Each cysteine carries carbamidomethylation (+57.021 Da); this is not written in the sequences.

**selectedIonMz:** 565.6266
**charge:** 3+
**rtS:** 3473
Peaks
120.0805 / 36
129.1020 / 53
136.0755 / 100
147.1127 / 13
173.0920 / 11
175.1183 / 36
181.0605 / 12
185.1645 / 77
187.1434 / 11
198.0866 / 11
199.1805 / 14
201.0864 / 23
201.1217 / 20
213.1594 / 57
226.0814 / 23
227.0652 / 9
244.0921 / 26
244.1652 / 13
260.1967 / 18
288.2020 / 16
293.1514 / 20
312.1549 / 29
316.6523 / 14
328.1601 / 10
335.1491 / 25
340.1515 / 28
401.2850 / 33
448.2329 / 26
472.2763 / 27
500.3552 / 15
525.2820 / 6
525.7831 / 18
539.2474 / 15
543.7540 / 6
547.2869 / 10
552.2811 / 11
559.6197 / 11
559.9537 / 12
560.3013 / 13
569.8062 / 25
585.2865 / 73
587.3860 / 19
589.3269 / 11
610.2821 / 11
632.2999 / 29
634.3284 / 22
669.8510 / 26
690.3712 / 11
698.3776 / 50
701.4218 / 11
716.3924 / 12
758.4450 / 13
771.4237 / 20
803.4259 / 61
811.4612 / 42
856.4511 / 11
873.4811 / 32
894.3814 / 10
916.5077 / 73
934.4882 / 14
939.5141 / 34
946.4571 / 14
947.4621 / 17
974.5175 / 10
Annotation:
175.1183	y1
335.1491	y2
448.2329	y3
585.2865	y4
293.1514	y4²⁺
698.3776	y5
811.4612	y6
939.5141	y7
569.8062	y9²⁺
634.3284	y10²⁺
669.8510	y11²⁺
244.0921	b2
525.7831	y8-NH3²⁺
226.0814	b2-H2O
227.0652	b2-NH3
340.1515	b3-NH3
539.2474	b5-H2O
610.2821	b6-H2O
559.6197	precursor-H2O³⁺
559.9537	precursor-NH3³⁺
328.1601	internal-AQQ
Best candidate: QDIAEAQQLIHICR 0.99
Modifications: only the fixed ones
Molecular formula: C71H119N23O23S
Theoretical neutral mass: 1693.8570 Da
Error: +0.6 ppm
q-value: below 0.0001
Precursor neutral mass: 1693.858 Da

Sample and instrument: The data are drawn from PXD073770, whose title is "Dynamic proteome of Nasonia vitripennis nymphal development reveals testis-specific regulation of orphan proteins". The sample is from Nasonia vitripennis. Protein cleavage by trypsin. The experiment used Q Exactive HF as its mass spectrometer.